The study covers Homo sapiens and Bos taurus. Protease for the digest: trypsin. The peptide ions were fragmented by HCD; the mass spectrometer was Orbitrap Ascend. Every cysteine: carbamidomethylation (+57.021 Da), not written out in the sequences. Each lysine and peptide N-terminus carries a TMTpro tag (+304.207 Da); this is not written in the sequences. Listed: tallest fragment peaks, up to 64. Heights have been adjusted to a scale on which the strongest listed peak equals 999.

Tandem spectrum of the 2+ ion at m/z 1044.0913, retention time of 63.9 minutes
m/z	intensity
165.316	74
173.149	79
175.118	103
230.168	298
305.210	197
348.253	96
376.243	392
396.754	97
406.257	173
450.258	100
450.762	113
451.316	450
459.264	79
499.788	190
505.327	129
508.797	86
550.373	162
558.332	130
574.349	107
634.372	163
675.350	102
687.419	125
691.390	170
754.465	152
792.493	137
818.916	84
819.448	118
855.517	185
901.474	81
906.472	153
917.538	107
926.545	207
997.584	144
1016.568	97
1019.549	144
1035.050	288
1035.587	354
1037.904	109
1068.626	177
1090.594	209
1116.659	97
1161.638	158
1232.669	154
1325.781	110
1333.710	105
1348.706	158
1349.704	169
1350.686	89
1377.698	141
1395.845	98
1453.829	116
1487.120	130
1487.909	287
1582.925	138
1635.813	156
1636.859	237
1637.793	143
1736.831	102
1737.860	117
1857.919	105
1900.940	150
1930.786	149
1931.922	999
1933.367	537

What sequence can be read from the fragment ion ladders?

The 2+ precursor at m/z 1044.0913 corresponds to a neutral mass of 2086.168 Da.

y series, read from the C-terminus, beginning at water plus a proton (19.018):
y1 451.316: +432.298 = K(+304.21)
y2 550.373: +99.057 = V
y4 754.465: +204.092 = possibly F + G
y5 855.517: +101.052 = T
y6 926.545: +71.028 = A
y7 997.584: +71.039 = A
y8 1068.626: +71.042 = A
y 1325.781: +257.155 = possibly R + T
y 1453.829: +128.048 = possibly Q, or A + G
Final y -> MH+: 633.35 = an unassigned stretch

b fragments, read from the N-terminus, starting with one proton (1.007):
b1 406.257: +405.250 = T with the terminal +304.21
b2 505.327: +99.070 = V
b3 634.372: +129.045 = E
b4 691.390: +57.018 = G
b 819.448: +128.058 = possibly Q, or A + G
b 906.472: +87.024 = S
b 1019.549: +113.077 = L/I
b 1090.594: +71.045 = A
b 1161.638: +71.044 = A
b 1232.669: +71.031 = A
b 1333.710: +101.041 = T
b 1636.859: +303.149 = possibly M(+15.99) + R
From the last b ion to the whole peptide (MH+ - H2O): 432.31 = K(+304.21)

b 691.390 plus y 1325.781 differs from the neutral mass plus two protons by 71.01 = A
b 819.448 plus y 1325.781 differs from the neutral mass plus two protons by 57.05 = G

These singly charged ions give only part of the sequence: TVEGAGSLAAAT[gap 204.092]VK. L = Leu or Ile.

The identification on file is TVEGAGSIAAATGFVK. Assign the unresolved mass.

The gap of 204.092 is GF, calculated 204.090.
Calculated mass 2086.192 Da; observed 2086.168 Da.

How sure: very strong
Explained peaks: 305.210 -> intact tag; 406.257 -> b1; 451.316 -> y1; 505.327 -> b2; 550.373 -> y2; 634.372 -> b3; 691.390 -> b4; 754.465 -> y4; 819.448 -> b6; 855.517 -> y5; 906.472 -> b7; 926.545 -> y6; 997.584 -> y7; 1019.549 -> b8; 1035.587 -> precursor-NH3++; 1068.626 -> y8; 1090.594 -> b9; 1161.638 -> b10; 1232.669 -> b11; 1325.781 -> y11; 1333.710 -> b12; 1453.829 -> y13; 1636.859 -> b15
Likely also present: APTIETVVLYTGETPSEQDQGKR (3+), giving 175.118 -> y1; 574.349 -> b3; 792.493 -> y4; 1348.706 -> y9; 1635.813 -> y12